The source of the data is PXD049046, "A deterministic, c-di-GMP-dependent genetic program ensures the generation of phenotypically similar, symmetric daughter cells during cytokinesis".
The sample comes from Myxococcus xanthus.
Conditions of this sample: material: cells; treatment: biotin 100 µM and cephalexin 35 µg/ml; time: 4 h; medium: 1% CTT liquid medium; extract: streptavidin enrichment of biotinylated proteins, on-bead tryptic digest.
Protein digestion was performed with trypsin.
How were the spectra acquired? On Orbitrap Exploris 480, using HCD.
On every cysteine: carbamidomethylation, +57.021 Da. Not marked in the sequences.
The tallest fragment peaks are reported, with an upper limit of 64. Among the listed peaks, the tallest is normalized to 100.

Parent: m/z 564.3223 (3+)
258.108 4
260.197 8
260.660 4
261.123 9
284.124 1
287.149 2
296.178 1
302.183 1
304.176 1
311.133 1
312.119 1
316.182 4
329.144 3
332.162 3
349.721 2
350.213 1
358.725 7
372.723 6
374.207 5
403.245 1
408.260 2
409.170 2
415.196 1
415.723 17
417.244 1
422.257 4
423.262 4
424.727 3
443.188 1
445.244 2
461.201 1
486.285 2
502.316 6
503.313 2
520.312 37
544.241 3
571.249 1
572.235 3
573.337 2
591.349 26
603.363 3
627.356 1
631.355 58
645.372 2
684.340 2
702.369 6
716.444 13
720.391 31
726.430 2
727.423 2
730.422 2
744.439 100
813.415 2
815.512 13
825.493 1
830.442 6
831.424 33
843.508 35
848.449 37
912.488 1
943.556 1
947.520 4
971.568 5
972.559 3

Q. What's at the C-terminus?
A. Residue: lysine (K).

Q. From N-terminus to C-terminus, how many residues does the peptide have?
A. 14 residues long.

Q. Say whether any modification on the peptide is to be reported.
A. None.

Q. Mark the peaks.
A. 260.197 -> y2 +LK, 423.262 -> y3 +Y, 520.312 -> y4 +P, 260.660 -> y4++, 591.349 -> y5 +A, 296.178 -> y5++, 720.391 -> y6 +E, 848.449 -> y7 +Q, 424.727 -> y7++, 947.520 -> y8 +V, 304.176 -> b2 +FR, 403.245 -> b3 +V, 502.316 -> b4 +V, 631.355 -> b5 +E, 316.182 -> b5++, 744.439 -> b6 +L, 372.723 -> b6++, 843.508 -> b7 +V, 422.257 -> b7++, 971.568 -> b8 +Q, 486.285 -> b8++, 830.442 -> y7-H2O, 831.424 -> y7-NH3, 415.723 -> y7-H2O++, 287.149 -> b2-NH3, 726.430 -> b6-H2O, 825.493 -> b7-H2O, 603.363 -> a5, 716.444 -> a6, 815.512 -> a7, 258.108 -> int. QE, 261.123 -> int. PY, 311.133 -> int. QEA-H2O, 329.144 -> int. QEA, 332.162 -> int. APY, 374.207 -> int. PYL, 445.244 -> int. APYL, 461.201 -> int. EAPY

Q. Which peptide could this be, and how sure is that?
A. FRVVELVQEAPYLK (99%)